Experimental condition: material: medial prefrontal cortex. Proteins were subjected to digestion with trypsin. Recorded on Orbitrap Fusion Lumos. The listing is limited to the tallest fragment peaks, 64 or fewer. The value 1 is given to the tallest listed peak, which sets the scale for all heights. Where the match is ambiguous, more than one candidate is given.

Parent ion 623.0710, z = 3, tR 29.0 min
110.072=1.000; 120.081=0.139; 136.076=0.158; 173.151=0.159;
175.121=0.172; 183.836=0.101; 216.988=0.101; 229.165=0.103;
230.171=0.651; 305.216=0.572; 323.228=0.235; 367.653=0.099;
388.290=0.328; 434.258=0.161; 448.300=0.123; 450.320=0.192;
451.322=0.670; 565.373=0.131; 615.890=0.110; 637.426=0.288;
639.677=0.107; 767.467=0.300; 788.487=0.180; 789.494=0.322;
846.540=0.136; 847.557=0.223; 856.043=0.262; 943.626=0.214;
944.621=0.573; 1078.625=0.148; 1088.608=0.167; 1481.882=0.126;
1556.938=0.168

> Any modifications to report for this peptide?
Yes, this peptide carries a TMTpro tag on the N-terminus, a TMTpro tag on K3 and a TMTpro tag on K9.

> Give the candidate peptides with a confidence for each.
(tmtpro)-EGK(tmtpro)PPISVK(tmtpro)
Estimated confidence: 99%

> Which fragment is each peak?
451.322 y1; 944.621 y6; 305.216 tag ion; 637.426 y3; 847.557 y5; 434.258 b1; 615.890 b6++